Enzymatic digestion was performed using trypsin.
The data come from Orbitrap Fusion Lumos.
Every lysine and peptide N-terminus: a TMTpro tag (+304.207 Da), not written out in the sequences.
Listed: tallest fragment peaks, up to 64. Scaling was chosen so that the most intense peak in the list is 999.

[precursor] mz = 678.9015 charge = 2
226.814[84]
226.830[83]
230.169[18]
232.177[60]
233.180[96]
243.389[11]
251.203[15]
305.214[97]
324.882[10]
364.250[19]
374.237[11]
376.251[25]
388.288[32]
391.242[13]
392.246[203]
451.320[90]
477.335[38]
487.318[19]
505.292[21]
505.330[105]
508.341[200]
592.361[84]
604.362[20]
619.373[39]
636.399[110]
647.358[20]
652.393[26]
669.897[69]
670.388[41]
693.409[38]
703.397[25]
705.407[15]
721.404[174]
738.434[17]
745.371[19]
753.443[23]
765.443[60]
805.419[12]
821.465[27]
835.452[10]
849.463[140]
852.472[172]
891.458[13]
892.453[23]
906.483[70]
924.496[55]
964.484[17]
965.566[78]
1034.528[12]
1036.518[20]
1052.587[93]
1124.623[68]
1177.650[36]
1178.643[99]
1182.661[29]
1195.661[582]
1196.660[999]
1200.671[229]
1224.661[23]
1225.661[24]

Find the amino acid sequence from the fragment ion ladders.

The neutral mass of the precursor (m/z 678.9015, 2+) is 1355.788 Da.

y series from the C-terminal end, starting value H2O + H+ (19.018):
y1 451.320: +432.302 = K(+304.21)
y2 508.341: +57.021 = G
y3 636.399: +128.058 = Q
y4 765.443: +129.044 = E
y5 852.472: +87.029 = S
y6 965.566: +113.094 = L/I
Spacing between the final y ion and MH+: 391.23 = S with the terminal +304.21

b series, read from the N-terminus, starting from a proton (1.007):
b1 392.246: +391.239 = S with the terminal +304.21
b2 505.330: +113.084 = L/I
b3 592.361: +87.031 = S
b4 721.404: +129.043 = E
b5 849.463: +128.059 = Q
b6 906.483: +57.020 = G
MH+ less water exceeds the last b ion by 432.30, corresponding to K(+304.21)

The matched sequence, SISEQGK, has a theoretical mass of 1355.791 Da. The mass differences alone cannot distinguish L from I.

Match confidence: near certain, 99%
Assigned peaks: 392.246 -> b1; 508.341 -> y2; 721.404 -> b4; 852.472 -> y5; 849.463 -> b5; 636.399 -> y3; 505.330 -> b2; 305.214 -> cleaved tag; 451.320 -> y1; 592.361 -> b3; 965.566 -> y6; 906.483 -> b6; 669.897 -> precursor-H2O++; 765.443 -> y4; 670.388 -> precursor-NH3++; 619.373 -> y3-NH3; 693.409 -> a4; 477.335 -> a2; 821.465 -> a5; 703.397 -> b4-H2O; 487.318 -> b2-H2O; 364.250 -> a1; 835.452 -> y5-NH3